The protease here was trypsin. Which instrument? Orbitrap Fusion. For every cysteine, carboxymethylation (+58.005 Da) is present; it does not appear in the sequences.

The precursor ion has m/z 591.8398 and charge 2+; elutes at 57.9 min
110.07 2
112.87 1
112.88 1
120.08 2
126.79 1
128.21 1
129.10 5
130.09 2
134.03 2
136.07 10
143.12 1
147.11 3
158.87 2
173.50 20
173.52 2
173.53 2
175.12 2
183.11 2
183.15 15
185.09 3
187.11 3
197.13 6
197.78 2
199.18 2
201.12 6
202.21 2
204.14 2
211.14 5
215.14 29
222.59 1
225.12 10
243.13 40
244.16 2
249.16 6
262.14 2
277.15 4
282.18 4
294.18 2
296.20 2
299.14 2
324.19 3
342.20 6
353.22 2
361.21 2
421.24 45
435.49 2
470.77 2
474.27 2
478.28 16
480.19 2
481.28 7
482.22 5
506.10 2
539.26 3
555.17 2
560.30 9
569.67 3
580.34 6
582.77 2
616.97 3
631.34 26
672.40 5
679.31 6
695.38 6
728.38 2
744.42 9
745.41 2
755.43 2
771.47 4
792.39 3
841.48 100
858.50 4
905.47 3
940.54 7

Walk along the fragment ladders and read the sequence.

With a charge of 2+, the precursor at m/z 591.8398 amounts to 1181.665 Da as a neutral molecule.

Series: y; read from: C-terminus; start: water plus a proton (19.018):
y1 147.11: +128.09 = K
y2 262.14: +115.03 = D
y3 361.21: +99.07 = V
y5 560.30: +199.09 = a gap, perhaps A + Q
y6 631.34: +71.04 = A
y7 744.42: +113.08 = L/I
y8 841.48: +97.06 = P
y9 940.54: +99.06 = V
From the final y ion to the whole peptide (MH+): 242.13 = a gap, perhaps E + L/I, or K + N

Stepping through the b ions from the N-terminus, beginning from a proton (1.007):
b2 243.13: +242.12 = a gap, perhaps E + L/I, or K + N
b3 342.20: +99.07 = V

Together the steps give <242.12>VPLA<199.09>VDK, with each open stretch written as its mass. Any L could be I.

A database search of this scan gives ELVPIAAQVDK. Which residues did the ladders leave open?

242.12: EL, 242.127 by calculation
199.09: AQ, 199.096 by calculation
Whole peptide: calculated 1181.666 Da, measured 1181.665.

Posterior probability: 99%
Labelled peaks: 841.48 = y8 | 421.24 = y8^2 | 243.13 = b2 | 215.14 = a2 | 631.34 = y6 | 183.15 = internal PI-CO | 225.12 = b2-H2O | 560.30 = y5 | 744.42 = y7 | 481.28 = internal PIAAQ | 940.54 = y9 | 342.20 = b3 | 580.34 = internal PIAAQV | 197.13 = internal VP | 211.14 = internal PI | 129.10 = y1-H2O | 282.18 = internal PIA | 147.11 = y1 | 324.19 = b3-H2O | 470.77 = y9^2 | 262.14 = y2 | 130.09 = y1-NH3 | 353.22 = internal PIAA | 361.21 = y3